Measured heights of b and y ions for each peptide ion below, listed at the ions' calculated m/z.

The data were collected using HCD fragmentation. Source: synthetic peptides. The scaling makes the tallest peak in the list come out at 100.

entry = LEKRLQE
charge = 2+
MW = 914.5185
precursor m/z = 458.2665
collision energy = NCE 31
m/z intensidade atribuição
148.06 8.0 y1
243.13 16.0 b2
337.20 20.0 y5++
401.72 23.0 y6++
527.33 15.0 b4
545.30 12.0 y4
673.40 100.0 y5
802.44 67.0 y6

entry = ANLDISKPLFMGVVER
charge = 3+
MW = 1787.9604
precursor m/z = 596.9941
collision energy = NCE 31
m/z intensidade atribuição
175.12 14.0 y1
186.09 83.0 b2
280.16 1.0 y5++
299.17 11.0 b3
304.16 5.0 y2
345.68 2.0 y6++
403.23 20.0 y3
414.20 13.0 b4
502.30 7.0 y4
524.29 23.0 y9++
527.28 4.0 b5
559.32 72.0 y5
588.33 18.0 y10++
631.85 16.0 y11++
688.39 23.0 y12++
690.36 35.0 y6
742.41 2.0 b7
745.91 42.0 y13++
802.45 29.0 y14++
837.43 24.0 y7
839.46 2.0 b8
950.51 10.0 y8
952.55 5.0 b9
1047.57 100.0 y9
1099.61 5.0 b10
1175.66 2.0 y10
1262.69 2.0 y11

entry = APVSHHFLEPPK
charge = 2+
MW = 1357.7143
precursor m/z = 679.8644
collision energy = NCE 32
m/z intensidade atribuição
147.11 7.0 y1
169.10 11.0 b2
244.17 30.0 y2
268.17 3.0 b3
341.22 100.0 y3
355.20 4.0 b4
388.70 2.0 b7++
445.24 4.0 b8++
470.26 3.0 y4
492.26 7.0 b5
502.77 5.0 y8++
509.76 5.0 b9++
546.29 9.0 y9++
558.29 15.0 b10++
583.34 3.0 y5
595.82 3.0 y10++
629.32 10.0 b6
644.35 18.0 y11++
730.41 6.0 y6
776.38 11.0 b7
867.47 14.0 y7
889.47 9.0 b8
1004.53 6.0 y8
1018.51 47.0 b9
1091.56 11.0 y9
1115.56 4.0 b10
1190.63 7.0 y10
1212.62 1.0 b11

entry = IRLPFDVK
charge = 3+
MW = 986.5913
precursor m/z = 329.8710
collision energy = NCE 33
m/z intensidade atribuição
135.60 1.0 b2++
147.11 54.0 y1
192.14 4.0 b3++
240.67 2.0 b4++
246.18 53.0 y2
270.19 89.0 b2
303.17 2.0 y5++
361.21 20.0 y3
383.28 100.0 b3
437.76 2.0 y7++
508.28 14.0 y4
605.33 5.0 y5
627.40 2.0 b5
742.42 2.0 b6

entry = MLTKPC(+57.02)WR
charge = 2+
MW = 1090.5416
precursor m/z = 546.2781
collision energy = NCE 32
m/z intensidade atribuição
175.12 9.0 y1
245.13 15.0 b2
309.64 2.0 y4++
346.18 5.0 b3
361.20 2.0 y2
373.69 9.0 y5++
424.22 7.0 y6++
480.76 9.0 y7++
521.23 1.0 y3
618.28 100.0 y4
746.38 18.0 y5
847.42 49.0 y6
960.51 6.0 y7

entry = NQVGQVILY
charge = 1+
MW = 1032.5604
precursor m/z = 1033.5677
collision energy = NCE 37
m/z intensidade atribuição
243.11 100.0 b2
295.17 2.0 y2
342.18 46.0 b3
399.20 15.0 b4
527.26 10.0 b5
626.33 7.0 b6

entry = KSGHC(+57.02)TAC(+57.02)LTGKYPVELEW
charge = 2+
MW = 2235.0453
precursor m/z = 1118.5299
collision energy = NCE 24
m/z intensidade atribuição
772.39 33.3 y6
895.42 33.3 b16++
951.96 50.0 b17++
1016.48 100.0 b18++

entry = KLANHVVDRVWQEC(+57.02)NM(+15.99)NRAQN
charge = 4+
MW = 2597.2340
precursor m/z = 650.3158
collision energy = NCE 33
m/z intensidade atribuição
133.06 100.0 y1
242.19 8.1 b2
261.12 4.8 y2
282.67 37.1 b5++
313.22 8.1 b3
332.16 1.6 y3
332.20 11.3 b6++
381.73 3.2 b7++
427.27 8.1 b4
440.25 3.2 b11+++
482.94 6.5 b12+++
488.26 12.9 y4
517.30 11.3 b9++
525.95 3.2 b13+++
564.33 53.2 b5
566.83 6.5 b10++
602.30 27.4 y5
659.87 16.1 b11++
663.39 4.8 b6
704.34 1.6 b17+++
723.90 14.5 b12++
780.05 1.6 b19+++
788.42 17.7 b13++
863.38 4.8 y7
868.44 3.2 b14++
877.49 1.6 b8
925.46 4.8 b15++
968.43 4.8 y15++